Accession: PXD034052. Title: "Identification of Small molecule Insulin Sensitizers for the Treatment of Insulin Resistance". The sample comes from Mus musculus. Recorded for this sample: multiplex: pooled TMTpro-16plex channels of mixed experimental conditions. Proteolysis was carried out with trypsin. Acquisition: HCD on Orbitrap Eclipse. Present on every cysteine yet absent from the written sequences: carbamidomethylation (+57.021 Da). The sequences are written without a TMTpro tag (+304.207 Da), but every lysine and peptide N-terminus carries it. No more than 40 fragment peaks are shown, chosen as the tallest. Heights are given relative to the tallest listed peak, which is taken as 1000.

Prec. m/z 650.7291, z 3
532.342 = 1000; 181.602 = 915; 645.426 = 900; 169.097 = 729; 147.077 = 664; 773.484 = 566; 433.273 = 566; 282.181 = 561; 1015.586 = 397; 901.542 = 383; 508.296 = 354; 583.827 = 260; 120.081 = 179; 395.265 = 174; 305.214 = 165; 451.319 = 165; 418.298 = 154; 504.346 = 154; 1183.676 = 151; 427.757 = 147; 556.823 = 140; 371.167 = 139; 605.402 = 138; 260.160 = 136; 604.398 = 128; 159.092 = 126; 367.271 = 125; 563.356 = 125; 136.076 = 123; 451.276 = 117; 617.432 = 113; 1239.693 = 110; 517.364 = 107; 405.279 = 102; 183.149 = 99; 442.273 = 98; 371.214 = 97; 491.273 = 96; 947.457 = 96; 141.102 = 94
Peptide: QVIQQNPALLPALLQ
Certainty: firm
Calculated monoisotopic mass: 1949.1634 Da; Share of listed intensity explained: 65%; Backbone bonds with an ion: 9 of 14; Specificity: one end was not made by the enzyme; Order taken from the database: P7-A8, L9-L13
Annotated peaks:
mz,ion
141.10,internal-PA-CO
147.08,y1
169.10,internal-PA
260.16,y2
282.18,internal-PAL
305.21,intact tag
371.17,internal-QQN
395.27,internal-PALL
405.28,a1
433.27,b1
504.35,a2
532.34,b2
563.36,internal-PALLPA
617.43,a3
645.43,b3
773.48,b4
901.54,b5
1015.59,b6
1183.68,b8